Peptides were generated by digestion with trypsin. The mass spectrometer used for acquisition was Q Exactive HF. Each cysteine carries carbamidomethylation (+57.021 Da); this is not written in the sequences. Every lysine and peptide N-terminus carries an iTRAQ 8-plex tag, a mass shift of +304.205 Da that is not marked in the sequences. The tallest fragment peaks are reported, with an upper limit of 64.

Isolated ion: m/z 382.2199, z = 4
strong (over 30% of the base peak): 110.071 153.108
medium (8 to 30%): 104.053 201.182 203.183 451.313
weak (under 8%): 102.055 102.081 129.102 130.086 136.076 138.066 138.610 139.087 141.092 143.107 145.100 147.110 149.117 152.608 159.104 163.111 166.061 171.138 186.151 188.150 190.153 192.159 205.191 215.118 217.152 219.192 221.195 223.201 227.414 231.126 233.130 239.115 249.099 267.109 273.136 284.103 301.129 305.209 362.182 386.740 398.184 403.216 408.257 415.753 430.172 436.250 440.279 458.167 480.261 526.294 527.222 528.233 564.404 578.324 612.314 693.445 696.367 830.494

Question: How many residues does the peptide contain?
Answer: Residue count: 7.

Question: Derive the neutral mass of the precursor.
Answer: Taking the proton mass 1.00728 off the m/z and then multiplying by 4 gives 1524.850 Da.

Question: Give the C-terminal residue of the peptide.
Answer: Lysine [K].

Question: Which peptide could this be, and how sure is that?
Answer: MPYHEIK, 95%

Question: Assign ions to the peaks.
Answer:
m/z 110.071: immonium H
m/z 104.053: immonium M
m/z 451.313: y1
m/z 415.753: y4(2+)
m/z 564.404: y2
m/z 436.250: b1
m/z 305.209: tag ion
m/z 696.367: b3
m/z 693.445: y3
m/z 430.172: YHE internal
m/z 102.055: immonium E
m/z 136.076: immonium Y
m/z 527.222: PYHE internal
m/z 830.494: y4
m/z 408.257: a1

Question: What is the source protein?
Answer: Protein diaphanous homolog 1 (A0A8C2NVS5), residues 877 to 883 (shared; other genes: 6).

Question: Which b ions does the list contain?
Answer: b1 and b3.